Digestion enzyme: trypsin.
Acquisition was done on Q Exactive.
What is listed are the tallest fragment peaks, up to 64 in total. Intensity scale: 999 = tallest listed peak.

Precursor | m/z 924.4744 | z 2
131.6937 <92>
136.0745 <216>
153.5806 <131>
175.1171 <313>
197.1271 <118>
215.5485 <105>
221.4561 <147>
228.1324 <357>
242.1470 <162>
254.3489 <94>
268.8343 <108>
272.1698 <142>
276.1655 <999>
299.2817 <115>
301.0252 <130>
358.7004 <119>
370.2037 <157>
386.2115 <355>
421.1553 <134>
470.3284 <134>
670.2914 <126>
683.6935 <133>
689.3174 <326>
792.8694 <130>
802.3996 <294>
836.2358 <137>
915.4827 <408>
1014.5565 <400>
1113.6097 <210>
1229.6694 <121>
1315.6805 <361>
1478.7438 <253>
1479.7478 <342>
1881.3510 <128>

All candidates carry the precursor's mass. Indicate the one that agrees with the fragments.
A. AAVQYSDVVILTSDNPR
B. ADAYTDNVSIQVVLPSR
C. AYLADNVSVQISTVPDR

It's A: AAVQYSDVVILTSDNPR. How many b and y ions match? 12 for A, 1 for B and 3 for C.

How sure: 99%
Assignments: [(175.1171, "y1"), (272.1698, "y2"), (386.2115, "y3"), (689.3174, "y6"), (802.3996, "y7"), (915.4827, "y8"), (1014.5565, "y9"), (1113.6097, "y10"), (1315.6805, "y12"), (1478.7438, "y13"), (242.1470, "b3"), (370.2037, "b4"), (228.1324, "internal VQ"), (136.0745, "immonium Y"), (1479.7478, "y13 iso1")]